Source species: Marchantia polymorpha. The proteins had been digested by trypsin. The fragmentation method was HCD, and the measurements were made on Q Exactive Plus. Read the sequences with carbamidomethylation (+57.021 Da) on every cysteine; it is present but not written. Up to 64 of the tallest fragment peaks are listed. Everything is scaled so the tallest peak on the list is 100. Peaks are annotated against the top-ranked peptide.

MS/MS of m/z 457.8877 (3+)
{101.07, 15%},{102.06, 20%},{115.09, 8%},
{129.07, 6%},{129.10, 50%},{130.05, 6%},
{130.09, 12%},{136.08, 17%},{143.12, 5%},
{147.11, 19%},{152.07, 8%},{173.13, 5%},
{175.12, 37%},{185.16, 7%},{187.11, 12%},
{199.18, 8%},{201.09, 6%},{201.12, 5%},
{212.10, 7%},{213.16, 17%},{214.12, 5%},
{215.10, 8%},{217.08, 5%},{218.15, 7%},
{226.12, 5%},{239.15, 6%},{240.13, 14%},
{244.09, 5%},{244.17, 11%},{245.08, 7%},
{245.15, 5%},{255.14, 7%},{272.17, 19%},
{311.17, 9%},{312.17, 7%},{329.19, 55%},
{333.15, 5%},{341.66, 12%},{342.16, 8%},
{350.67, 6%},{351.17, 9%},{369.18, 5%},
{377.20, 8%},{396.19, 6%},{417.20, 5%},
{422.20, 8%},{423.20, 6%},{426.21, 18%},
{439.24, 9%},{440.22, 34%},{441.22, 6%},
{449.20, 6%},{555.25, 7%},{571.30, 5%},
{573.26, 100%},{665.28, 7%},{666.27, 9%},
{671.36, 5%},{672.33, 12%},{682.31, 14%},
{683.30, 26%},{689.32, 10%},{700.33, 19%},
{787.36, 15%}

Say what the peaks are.
101.07 [a1], 102.06 [immonium E], 175.12 [y1], 187.11 [int(DV-CO)], 201.09 [int(AE)], 215.10 [int(DV)], 217.08 [int(DE-CO)], 239.15 [b2-H2O], 240.13 [b2-NH3], 244.09 [int(QD)], 245.08 [int(DE)], 255.14 [y2-NH3], 272.17 [y2], 311.17 [b3-NH3], 312.17 [y3-NH3], 329.19 [y3], 341.66 [b6-H2O++], 342.16 [b6-NH3++], 350.67 [b6++], 440.22 [y4-H2O], 449.20 [b8-NH3++], 555.25 [y5-H2O], 573.26 [y5], 672.33 [y6], 682.31 [b6-H2O], 683.30 [b6-NH3], 700.33 [b6], 787.36 [y7]

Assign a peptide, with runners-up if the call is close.
QKAEQDVDEGPR
Chance of being right: 0.99
Next best: -

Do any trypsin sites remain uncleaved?
1: after K2.